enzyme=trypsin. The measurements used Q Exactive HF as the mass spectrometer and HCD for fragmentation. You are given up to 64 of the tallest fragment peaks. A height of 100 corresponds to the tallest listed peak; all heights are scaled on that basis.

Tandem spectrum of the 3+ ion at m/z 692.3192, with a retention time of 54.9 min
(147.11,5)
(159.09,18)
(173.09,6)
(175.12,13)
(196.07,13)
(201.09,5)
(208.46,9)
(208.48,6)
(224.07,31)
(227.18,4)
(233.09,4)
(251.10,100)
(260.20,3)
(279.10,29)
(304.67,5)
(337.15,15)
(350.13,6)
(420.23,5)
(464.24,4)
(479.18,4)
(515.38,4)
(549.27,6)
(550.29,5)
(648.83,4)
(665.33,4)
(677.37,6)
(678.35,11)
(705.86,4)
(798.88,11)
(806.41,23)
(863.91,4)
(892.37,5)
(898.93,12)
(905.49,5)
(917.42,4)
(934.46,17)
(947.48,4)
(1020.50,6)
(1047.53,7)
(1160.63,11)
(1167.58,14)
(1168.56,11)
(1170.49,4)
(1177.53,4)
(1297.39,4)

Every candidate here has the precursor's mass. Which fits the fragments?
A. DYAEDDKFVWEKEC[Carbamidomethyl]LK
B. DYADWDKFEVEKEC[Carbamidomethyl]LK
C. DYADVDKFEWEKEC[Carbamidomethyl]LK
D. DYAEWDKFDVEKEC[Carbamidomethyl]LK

Chosen: D (DYAEWDKFDVEKEC[Carbamidomethyl]LK). How many b and y ions does each candidate match? 11 for A, 11 for B, 9 for C and 16 for D.

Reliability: firm
Fragment matches:
251.10 → a2
279.10 → b2
806.41 → y6
159.09 → Imm-W
1167.58 → y9
898.93 → y14^2
798.88 → y12^2
1020.50 → y8
677.37 → y5
350.13 → b3
549.27 → y4
173.09 → int. AE-28
420.23 → y3
905.49 → y7
147.11 → y1
201.09 → int. AE
705.86 → y11^2
1170.49 → b9
479.18 → b4
260.20 → y2